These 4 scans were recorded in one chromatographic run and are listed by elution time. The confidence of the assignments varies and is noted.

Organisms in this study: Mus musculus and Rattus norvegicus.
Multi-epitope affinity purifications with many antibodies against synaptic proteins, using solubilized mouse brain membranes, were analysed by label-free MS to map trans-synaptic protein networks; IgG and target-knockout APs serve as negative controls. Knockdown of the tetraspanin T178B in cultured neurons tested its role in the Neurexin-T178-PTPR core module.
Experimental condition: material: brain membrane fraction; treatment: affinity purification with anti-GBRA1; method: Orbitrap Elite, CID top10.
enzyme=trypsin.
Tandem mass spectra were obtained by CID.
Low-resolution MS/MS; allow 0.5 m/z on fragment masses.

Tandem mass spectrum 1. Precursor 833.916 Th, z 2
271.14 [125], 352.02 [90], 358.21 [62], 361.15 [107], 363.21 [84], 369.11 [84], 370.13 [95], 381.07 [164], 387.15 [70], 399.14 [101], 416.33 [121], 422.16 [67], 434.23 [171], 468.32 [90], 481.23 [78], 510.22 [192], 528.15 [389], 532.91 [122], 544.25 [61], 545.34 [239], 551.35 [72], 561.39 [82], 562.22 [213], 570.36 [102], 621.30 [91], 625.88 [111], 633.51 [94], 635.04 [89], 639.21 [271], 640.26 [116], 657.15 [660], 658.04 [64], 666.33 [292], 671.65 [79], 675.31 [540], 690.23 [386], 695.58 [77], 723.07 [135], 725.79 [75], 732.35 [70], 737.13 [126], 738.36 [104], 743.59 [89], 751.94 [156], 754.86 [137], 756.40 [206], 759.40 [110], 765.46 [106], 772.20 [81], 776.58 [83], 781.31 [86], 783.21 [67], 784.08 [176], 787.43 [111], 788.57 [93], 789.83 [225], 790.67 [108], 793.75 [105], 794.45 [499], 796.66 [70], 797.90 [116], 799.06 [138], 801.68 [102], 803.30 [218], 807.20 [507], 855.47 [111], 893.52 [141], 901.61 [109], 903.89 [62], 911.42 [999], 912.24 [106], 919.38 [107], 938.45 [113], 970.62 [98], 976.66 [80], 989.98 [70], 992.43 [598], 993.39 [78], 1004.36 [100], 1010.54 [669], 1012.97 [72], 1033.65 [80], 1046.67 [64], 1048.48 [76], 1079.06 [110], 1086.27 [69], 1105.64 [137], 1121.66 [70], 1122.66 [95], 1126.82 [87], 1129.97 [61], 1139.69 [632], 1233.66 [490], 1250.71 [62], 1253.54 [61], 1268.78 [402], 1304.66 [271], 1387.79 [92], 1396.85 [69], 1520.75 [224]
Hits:
- (+27.99)-LEQEEVVHLQATDK - moderate
Fragment assignments: 363.21 -> y3; 434.23 -> y4; 562.22 -> y5; 675.31 -> y6; 911.42 -> y8; 1010.54 -> y9; 1139.69 -> y10; 570.36 -> y10²⁺; 1268.78 -> y11; 635.04 -> y11²⁺; 1396.85 -> y12; 271.14 -> b2; 399.14 -> b3; 528.15 -> b4; 657.15 -> b5; 756.40 -> b6; 855.47 -> b7; 992.43 -> b8; 1105.64 -> b9; 1233.66 -> b10; 1304.66 -> b11; 1520.75 -> b13; 544.25 -> y5-H2O; 545.34 -> y5-NH3; 893.52 -> y8-H2O; 1121.66 -> y10-H2O; 1122.66 -> y10-NH3; 1250.71 -> y11-H2O; 381.07 -> b3-H2O; 510.22 -> b4-H2O; 639.21 -> b5-H2O; 1387.79 -> b12-H2O; 658.04 -> b5+i; 912.24 -> y8+i; 993.39 -> b8+i

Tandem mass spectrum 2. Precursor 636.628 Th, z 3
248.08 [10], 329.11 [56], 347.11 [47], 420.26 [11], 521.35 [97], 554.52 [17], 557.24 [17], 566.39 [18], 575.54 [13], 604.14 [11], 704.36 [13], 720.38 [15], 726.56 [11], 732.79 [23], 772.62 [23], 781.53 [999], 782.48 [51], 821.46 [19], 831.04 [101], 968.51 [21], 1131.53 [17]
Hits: not identified

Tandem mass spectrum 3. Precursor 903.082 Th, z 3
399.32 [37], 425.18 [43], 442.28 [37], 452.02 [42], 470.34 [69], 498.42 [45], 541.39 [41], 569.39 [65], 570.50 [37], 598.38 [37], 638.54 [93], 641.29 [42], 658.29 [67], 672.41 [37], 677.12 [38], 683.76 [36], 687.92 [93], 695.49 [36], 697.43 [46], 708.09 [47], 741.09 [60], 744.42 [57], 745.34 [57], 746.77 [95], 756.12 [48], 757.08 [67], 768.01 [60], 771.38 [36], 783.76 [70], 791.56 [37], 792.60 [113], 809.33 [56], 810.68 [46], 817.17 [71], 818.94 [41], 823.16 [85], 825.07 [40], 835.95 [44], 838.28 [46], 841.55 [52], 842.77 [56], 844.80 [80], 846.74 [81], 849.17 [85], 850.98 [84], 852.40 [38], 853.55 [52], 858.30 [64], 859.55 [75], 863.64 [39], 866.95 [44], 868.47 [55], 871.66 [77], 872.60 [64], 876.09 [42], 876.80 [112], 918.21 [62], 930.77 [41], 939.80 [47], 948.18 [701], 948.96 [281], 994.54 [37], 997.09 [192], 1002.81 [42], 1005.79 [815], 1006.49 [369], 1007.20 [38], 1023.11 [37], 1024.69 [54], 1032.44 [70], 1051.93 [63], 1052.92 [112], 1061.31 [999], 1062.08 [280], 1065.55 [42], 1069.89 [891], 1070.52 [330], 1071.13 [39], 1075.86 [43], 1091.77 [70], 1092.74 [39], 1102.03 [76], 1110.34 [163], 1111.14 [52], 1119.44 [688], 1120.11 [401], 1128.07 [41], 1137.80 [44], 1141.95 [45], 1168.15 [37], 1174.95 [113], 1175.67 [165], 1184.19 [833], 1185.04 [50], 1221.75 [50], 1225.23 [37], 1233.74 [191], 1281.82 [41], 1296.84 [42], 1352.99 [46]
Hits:
- GIAVEVQDTPNAC(+57.02)ATFN(+0.98)FLC(+57.02)HEGR - moderate
- GIAVEVQDTPN(+0.98)AC(+57.02)ATFNFLC(+57.02)HEGR - very weak
Fragment assignments (top candidate): 658.29 -> y5; 771.38 -> y6; 792.60 -> y13²⁺; 849.17 -> y14²⁺; 948.18 -> y16²⁺; 1005.79 -> y17²⁺; 1069.89 -> y18²⁺; 1119.44 -> y19²⁺; 746.77 -> y19³⁺; 1184.19 -> y20²⁺; 1233.74 -> y21²⁺; 846.74 -> y22³⁺; 470.34 -> b5; 569.39 -> b6; 697.43 -> b7; 997.09 -> y17-H2O²⁺; 1174.95 -> y20-H2O²⁺

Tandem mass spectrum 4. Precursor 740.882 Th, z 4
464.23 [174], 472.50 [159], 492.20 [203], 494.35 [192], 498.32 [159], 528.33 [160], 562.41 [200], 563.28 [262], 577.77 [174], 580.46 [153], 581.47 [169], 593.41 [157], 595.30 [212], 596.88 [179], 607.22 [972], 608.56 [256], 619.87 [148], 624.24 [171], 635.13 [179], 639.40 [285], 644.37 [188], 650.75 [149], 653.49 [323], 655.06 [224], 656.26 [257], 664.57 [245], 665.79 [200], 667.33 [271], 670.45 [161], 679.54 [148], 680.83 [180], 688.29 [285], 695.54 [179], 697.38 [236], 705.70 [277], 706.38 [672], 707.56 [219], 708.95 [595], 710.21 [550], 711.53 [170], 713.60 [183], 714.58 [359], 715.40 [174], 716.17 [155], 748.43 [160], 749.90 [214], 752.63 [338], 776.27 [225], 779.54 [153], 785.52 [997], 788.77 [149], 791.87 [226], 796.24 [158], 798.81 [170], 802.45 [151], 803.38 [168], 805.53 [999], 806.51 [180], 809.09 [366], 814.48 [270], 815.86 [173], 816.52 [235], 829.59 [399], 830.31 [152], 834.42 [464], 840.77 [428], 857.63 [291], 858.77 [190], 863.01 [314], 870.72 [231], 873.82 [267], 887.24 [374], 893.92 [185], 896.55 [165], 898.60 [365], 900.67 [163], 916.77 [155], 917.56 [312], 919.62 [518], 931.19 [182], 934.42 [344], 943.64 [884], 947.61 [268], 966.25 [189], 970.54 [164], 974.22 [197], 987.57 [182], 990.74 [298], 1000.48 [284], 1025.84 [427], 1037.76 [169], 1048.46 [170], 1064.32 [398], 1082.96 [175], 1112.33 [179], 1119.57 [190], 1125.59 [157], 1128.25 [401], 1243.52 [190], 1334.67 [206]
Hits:
- FLEQQNQVLQTKWELLQQVDTS(+27.99)TR - weak
- FLEQQNQVLQTKWELLQQVDT(+27.99)STR - very weak
- FLEQQNQVLQTKWELLQQVDTST(+27.99)R - very weak
Fragment assignments (top candidate): 492.20 -> y4; 607.22 -> y5; 706.38 -> y6; 834.42 -> y7; 752.63 -> y12²⁺; 931.19 -> y15²⁺; 887.24 -> b14²⁺; 943.64 -> b15²⁺; 1064.32 -> b17²⁺; 1128.25 -> b18²⁺; 987.57 -> b8 or y16²⁺; 707.56 -> y6+i